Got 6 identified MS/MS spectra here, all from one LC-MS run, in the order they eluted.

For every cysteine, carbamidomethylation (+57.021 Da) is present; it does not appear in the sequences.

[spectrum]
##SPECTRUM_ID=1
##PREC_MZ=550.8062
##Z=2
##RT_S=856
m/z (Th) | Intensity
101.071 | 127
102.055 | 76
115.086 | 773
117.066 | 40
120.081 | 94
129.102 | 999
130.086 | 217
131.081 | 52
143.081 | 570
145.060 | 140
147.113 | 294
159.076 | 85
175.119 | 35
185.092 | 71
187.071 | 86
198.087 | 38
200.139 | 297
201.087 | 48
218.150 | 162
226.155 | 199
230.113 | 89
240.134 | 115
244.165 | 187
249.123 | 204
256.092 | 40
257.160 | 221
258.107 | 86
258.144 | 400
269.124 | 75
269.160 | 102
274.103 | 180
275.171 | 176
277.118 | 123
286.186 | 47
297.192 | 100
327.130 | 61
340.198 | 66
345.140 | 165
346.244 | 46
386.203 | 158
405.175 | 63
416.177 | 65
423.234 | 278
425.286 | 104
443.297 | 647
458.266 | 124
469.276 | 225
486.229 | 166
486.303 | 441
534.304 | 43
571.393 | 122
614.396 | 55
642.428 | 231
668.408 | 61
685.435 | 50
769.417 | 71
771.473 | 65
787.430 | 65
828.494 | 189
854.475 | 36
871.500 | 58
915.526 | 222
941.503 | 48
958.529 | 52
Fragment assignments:
147.113  y1 +K
218.150  y2 +A
346.244  y3 +K
443.297  y4 +P
571.393  y5 +K
642.428  y6 +A
771.473  y7 +E
828.494  y8 +G
915.526  y9 +S
458.266  y9++
129.102  y1-H2O
130.086  y1-NH3
200.139  y2-H2O
425.286  y4-H2O
256.092  internal SGE-H2O
258.107  internal GEA
274.103  internal SGE
297.192  internal AKP
345.140  internal ASGE
386.203  internal GEAK
102.055  imm E
Call: (+43.01)-AASGEAKPKAK (99%)
Modifications: carbamylation on the N-terminus
Calculated mass: 1099.5986 Da
Error: -0.7 ppm
Share of listed intensity explained: 43%
Bonds covered: 9 of 10

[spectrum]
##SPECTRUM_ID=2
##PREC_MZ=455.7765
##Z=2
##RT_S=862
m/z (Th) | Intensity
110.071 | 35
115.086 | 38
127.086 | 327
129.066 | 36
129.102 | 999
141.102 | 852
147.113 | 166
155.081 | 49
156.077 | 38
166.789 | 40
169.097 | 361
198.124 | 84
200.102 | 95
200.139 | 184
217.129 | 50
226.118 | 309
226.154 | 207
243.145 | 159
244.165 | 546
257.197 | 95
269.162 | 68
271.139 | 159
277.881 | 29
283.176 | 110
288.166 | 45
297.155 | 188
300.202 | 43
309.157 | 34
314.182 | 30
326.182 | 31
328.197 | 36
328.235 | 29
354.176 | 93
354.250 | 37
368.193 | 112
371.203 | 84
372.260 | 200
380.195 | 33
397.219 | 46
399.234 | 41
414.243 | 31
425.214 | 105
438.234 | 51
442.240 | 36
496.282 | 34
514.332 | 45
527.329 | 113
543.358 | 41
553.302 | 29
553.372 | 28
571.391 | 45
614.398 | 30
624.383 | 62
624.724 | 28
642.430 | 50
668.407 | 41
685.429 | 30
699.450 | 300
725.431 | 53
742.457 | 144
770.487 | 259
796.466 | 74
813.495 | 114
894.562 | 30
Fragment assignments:
147.113  y1 +K
244.165  y2 +P
372.260  y3 +K
543.358  y4 +K(+43.01)
614.398  y5 +A
685.429  y6 +A
742.457  y7 +G
813.495  y8 +A
169.097  b2 +PA
226.118  b3 +G
297.155  b4 +A
368.193  b5 +A
129.102  y1-H2O
226.154  y2-H2O
354.250  y3-H2O
668.407  y6-NH3
725.431  y7-NH3
796.466  y8-NH3
141.102  a2
198.124  a3
269.162  a4
129.066  internal AG
200.102  internal AGA
243.145  internal AK(+43.01)
271.139  internal AGAA
300.202  internal K(+43.01)K
314.182  internal AAK(+43.01)
371.203  internal GAAK(+43.01)
Call: PAGAAK(+43.01)KPK (98%)
Modifications: carbamylation on K6
Calculated mass: 909.5396 Da
Error: -1.3 ppm
Share of listed intensity explained: 67%
Bonds covered: 8 of 8

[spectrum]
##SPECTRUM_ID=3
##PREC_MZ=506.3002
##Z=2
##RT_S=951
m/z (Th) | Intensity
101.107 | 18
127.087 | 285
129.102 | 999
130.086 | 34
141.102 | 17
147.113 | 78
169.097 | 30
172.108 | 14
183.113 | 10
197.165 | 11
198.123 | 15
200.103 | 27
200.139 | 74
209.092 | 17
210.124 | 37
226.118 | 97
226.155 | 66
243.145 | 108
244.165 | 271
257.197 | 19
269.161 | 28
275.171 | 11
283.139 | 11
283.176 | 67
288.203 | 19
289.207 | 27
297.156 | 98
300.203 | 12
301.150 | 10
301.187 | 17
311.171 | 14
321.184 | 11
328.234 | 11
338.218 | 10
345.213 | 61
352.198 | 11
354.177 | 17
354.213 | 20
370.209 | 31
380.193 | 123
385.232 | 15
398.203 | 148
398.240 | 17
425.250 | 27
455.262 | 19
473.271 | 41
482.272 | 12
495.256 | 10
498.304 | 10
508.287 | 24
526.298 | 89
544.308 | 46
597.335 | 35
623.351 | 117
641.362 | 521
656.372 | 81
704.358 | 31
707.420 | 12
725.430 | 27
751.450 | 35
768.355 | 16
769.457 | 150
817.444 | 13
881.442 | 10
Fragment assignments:
147.113  y1 +K
244.165  y2 +P
345.213  y3 +T
473.271  y5 +GA
544.308  y6 +A
641.362  y7 +P
321.184  y7++
769.457  y8 +K
385.232  y8++
243.145  b2 +(+43.01)-AK
129.102  y1-H2O
130.086  y1-NH3
226.155  y2-H2O
398.240  y4-H2O
455.262  y5-H2O
526.298  y6-H2O
623.351  y7-H2O
751.450  y8-H2O
226.118  b2-NH3
354.213  b3-NH3
200.103  internal AGA
297.156  internal PAGA
301.150  internal AGAT
398.203  internal PAGAT
495.256  internal PAGATP
101.107  imm K
Call: (+43.01)-AKKPAGATPK (99%)
Modifications: carbamylation on the N-terminus
Calculated mass: 1010.5873 Da
Error: -1.4 ppm
Share of listed intensity explained: 72%
Bonds covered: 7 of 9
Protein match: Histone H1.5 (H1-5, P16401)
Taxon: Homo sapiens

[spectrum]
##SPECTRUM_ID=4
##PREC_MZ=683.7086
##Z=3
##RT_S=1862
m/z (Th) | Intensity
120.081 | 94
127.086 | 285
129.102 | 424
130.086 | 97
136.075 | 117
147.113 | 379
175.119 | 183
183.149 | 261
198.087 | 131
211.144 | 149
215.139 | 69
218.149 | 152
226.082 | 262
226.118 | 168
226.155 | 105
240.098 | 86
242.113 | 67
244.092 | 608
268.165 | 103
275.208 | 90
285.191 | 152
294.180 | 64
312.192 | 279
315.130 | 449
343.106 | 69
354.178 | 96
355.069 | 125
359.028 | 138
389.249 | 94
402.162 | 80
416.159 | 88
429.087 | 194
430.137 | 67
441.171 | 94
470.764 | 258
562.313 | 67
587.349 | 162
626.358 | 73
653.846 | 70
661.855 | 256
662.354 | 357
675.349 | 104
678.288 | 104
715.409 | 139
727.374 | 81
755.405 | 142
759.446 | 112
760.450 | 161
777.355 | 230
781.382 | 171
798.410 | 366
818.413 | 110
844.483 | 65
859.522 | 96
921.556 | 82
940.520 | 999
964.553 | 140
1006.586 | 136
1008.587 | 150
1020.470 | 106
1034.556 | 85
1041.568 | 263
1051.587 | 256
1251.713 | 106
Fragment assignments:
147.113  y1 +K
218.149  y2 +A
587.349  y6
294.180  y6++
715.409  y7 +Q
940.520  y9 +PQ
470.764  y9++
1041.568  y10 +T
1251.713  y12 +PI
626.358  y12++
285.191  b2 +(+43.01)-LK
727.374  b6
798.410  b7 +A
130.086  y1-NH3
268.165  b2-NH3
781.382  b7-NH3
129.102  a1
312.192  internal PIT
315.130  internal EQG
354.178  internal PQQ
Call: (+43.01)-LKEQGQAPITPQQGQALAK (99%)
Modifications: carbamylation on the N-terminus
Calculated mass: 2048.1015 Da
Error: +1.2 ppm
Share of listed intensity explained: 43%
Bonds covered: 9 of 18
Protein match: Rho-related GTP-binding protein RhoG (RHOG, P84095)
Taxon: Homo sapiens

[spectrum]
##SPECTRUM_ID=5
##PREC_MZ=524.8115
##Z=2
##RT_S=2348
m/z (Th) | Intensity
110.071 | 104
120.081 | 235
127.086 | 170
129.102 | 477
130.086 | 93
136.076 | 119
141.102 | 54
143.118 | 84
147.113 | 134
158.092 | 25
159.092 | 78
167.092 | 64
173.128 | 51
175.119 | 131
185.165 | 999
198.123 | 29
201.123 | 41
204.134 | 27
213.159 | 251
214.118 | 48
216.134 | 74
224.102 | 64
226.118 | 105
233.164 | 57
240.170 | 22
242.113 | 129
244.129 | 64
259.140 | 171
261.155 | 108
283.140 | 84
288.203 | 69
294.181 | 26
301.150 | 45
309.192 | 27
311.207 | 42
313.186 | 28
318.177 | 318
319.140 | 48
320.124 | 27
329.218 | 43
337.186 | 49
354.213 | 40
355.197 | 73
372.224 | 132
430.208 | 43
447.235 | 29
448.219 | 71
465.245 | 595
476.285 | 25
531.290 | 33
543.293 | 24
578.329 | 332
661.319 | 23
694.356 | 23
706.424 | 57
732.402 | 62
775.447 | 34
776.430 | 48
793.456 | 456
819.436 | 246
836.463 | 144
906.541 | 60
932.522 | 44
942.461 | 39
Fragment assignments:
147.113  y1 +K
261.155  y2 +N
318.177  y3 +G
465.245  y4 +F
578.329  y5 +I
706.424  y6 +K
793.456  y7 +S
906.541  y8 +L
129.102  y1-H2O
130.086  y1-NH3
244.129  y2-NH3
301.150  y3-NH3
447.235  y4-H2O
448.219  y4-NH3
775.447  y7-H2O
776.430  y7-NH3
311.207  internal LSK-H2O
319.140  internal FGN
329.218  internal LSK
476.285  internal SKIF
120.081  imm F
Call: (+43.01)-VLSKIFGNK (99%)
Modifications: carbamylation on the N-terminus
Calculated mass: 1047.6077 Da
Error: +0.7 ppm
Share of listed intensity explained: 45%
Bonds covered: 8 of 8
Protein match: ADP-ribosylation factor 6 (ARF6, P62330)
Taxon: Homo sapiens

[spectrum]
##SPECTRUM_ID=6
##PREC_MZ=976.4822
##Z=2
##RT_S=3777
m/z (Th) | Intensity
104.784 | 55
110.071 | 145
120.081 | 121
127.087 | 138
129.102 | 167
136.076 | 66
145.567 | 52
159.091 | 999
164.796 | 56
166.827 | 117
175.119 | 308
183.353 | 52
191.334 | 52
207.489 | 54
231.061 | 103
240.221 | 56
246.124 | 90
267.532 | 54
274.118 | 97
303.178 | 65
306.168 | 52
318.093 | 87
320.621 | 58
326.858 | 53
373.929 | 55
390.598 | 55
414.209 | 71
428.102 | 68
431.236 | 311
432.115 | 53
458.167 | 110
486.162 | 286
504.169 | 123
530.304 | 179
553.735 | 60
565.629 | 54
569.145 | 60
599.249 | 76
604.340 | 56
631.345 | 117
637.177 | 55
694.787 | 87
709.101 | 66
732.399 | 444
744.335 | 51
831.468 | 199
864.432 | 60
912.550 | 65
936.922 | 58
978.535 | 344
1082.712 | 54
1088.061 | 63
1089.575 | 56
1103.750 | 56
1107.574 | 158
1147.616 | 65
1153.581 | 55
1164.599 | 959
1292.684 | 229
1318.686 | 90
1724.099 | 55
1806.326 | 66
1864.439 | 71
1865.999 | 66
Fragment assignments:
175.119  y1 +R
303.178  y2 +Q
431.236  y3 +Q
530.304  y4 +V
631.345  y5 +T
732.399  y6 +T
831.468  y7 +V
978.535  y8 +F
1107.574  y9 +E
1164.599  y10 +G
231.061  b2 +DD
318.093  b3 +S
504.169  b4 +W
414.209  y3-NH3
1089.575  y9-H2O
486.162  b4-H2O
599.249  b5-H2O
246.124  internal SW-CO
274.118  internal SW
120.081  imm F
159.091  imm W
Call: DDSWLK(+43.01)GEFVTTVQQR (95%)
Modifications: carbamylation on K6
Calculated mass: 1950.9436 Da
Error: +3.2 ppm
Share of listed intensity explained: 63%
Bonds covered: 13 of 15
Protein match: Malate dehydrogenase, cytoplasmic (MDH1, P40925)
Taxon: Homo sapiens

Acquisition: This one is from Homo sapiens. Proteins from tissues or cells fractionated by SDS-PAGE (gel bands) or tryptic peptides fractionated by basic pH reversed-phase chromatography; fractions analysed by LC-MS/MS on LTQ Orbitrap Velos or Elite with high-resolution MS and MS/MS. Recorded for this sample: clinical group: histologically normal; time: adult; material: CD4+ T cells; extract: SDS-PAGE gel protein fractionation; method: gel fractionation, LTQ Orbitrap Velos; fraction: 09. Proteins were cut into peptides with trypsin. The fragmentation method was HCD.